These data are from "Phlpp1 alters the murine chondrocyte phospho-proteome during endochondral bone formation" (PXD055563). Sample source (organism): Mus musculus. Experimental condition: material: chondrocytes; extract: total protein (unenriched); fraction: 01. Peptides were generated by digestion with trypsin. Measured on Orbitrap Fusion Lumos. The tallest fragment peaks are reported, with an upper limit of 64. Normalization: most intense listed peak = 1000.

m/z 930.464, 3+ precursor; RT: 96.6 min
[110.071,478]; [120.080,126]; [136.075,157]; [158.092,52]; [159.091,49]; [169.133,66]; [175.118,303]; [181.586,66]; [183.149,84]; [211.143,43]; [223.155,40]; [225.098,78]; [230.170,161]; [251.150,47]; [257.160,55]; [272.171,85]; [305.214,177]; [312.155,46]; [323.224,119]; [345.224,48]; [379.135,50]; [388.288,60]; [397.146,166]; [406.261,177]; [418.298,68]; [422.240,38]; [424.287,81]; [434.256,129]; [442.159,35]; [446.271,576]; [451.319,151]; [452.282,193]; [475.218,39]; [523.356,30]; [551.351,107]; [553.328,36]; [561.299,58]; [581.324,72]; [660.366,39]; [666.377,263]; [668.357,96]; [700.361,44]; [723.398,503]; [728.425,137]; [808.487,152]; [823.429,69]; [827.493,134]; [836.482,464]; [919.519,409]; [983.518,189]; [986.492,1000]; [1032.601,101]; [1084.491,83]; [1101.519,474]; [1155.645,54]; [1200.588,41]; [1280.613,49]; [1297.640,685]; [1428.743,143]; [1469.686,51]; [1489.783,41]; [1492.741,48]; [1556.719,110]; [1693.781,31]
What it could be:
1. (tmtpro)-FVDGLM(ox)IHSGDPVN(deam)YYVDTAVR (firm)
Mods: a TMTpro tag on the N-terminus, oxidation on M6 and deamidation on N14
Calculated mass: 2788.3703 Da
Bonds covered: 19 of 21
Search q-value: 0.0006
Protein match: Small ribosomal subunit protein uS3 (Rps3, P62908)
Stretches of unproven order: G10-D11, A20-V21
Peak assignments: {"175.118": "y1", "345.224": "y3", "446.271": "y4", "561.299": "y5", "660.366": "y6", "823.429": "y7", "986.492": "y8", "1101.519": "y9", "1200.588": "y10", "1297.640": "y11", "1469.686": "y13", "1556.719": "y14", "1693.781": "y15", "452.282": "b1", "551.351": "b2", "666.377": "b3", "723.398": "b4", "836.482": "b5", "983.518": "b6", "1492.741": "b11", "158.092": "y1-NH3", "257.160": "y2-NH3", "1084.491": "y9-NH3", "1280.613": "y11-NH3", "919.519": "b6-CH4SO", "1032.601": "b7-CH4SO", "1428.743": "b11-CH4SO", "424.287": "a1", "523.356": "a2", "808.487": "a5", "223.155": "IH-CO internal", "225.098": "HS internal", "251.150": "IH internal", "312.155": "DPV internal", "397.146": "HSGD internal", "442.159": "N(deam)YY internal", "475.218": "PVN(deam)Y internal", "110.071": "immonium H", "120.080": "immonium F", "136.075": "immonium Y", "305.214": "tag ion"}